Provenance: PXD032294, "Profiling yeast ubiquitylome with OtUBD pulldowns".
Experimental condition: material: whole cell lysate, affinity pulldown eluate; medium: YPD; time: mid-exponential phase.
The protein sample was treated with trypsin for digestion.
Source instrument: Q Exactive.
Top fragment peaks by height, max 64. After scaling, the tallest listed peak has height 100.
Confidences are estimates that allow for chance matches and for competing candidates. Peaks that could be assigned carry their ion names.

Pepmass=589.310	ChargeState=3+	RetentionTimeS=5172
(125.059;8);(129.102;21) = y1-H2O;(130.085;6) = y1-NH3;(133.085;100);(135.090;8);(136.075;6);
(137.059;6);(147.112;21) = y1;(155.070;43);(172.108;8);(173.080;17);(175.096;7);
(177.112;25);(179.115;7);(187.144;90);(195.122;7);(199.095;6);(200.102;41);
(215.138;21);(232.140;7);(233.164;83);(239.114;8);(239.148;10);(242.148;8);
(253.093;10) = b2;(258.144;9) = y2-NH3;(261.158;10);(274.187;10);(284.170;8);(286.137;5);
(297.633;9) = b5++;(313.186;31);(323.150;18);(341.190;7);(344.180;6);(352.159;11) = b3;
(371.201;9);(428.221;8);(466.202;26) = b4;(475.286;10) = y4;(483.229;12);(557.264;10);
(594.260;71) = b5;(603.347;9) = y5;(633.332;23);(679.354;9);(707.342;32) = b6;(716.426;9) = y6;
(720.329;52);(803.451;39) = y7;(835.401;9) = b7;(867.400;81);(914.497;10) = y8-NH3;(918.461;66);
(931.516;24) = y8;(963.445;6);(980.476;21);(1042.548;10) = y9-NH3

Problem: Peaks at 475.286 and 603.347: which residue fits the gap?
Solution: Subtraction gives 128.061, which matches the residue mass of glutamine (Q) (128.059).

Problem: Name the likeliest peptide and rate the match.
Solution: HDVNQIQQSLQSIQK
Probability correct: 99%

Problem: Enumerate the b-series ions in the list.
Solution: b2, b3, b4, b5, b6 and b7.

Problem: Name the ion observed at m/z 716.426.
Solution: The peak at m/z 716.426 belongs to y6, i.e. the last 6 residues (LQSIQK), charge 1+.